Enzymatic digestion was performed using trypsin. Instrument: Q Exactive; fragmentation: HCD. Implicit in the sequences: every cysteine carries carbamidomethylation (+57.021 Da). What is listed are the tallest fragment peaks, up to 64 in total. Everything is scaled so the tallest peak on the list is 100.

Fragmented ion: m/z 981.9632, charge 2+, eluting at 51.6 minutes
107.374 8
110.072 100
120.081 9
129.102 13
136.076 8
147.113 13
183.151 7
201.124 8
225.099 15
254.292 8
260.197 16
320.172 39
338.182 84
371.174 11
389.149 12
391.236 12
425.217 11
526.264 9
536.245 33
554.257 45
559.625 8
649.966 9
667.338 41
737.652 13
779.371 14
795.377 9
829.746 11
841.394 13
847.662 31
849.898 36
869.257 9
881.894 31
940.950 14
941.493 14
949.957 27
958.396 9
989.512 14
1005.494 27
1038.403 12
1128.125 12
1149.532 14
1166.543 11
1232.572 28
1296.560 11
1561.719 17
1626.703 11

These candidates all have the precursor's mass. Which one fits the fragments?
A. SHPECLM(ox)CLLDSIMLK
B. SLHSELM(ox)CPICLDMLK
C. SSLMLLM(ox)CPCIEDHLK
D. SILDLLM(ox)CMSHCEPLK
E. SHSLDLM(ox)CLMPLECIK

The answer is SLHSELM(ox)CPICLDMLK, option B. b and y ions matched in the spectrum: 4 for A, 13 for B, 2 for C, 4 for D and 4 for E.

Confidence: 99%
Peak annotations: imm H = 110.072, y(1)-H2O = 129.102, y(1) = 147.113, b(2) = 201.124, internal HS = 225.099, y(2) = 260.197, b(3)-H2O = 320.172, b(3) = 338.182, internal CPI = 371.174, internal CLD = 389.149, y(3) = 391.236, b(4) = 425.217, a(5) = 526.264, b(5)-H2O = 536.245, b(5) = 554.257, b(6) = 667.338, y(6) = 779.371, y(14)-CH4SO^2 = 849.898, y(14)^2 = 881.894, precursor-CH4SO^2 = 949.957, y(8) = 989.512, y(9) = 1149.532, b(10)-H2O = 1166.543, y(10)-CH4SO = 1232.572, y(10) = 1296.560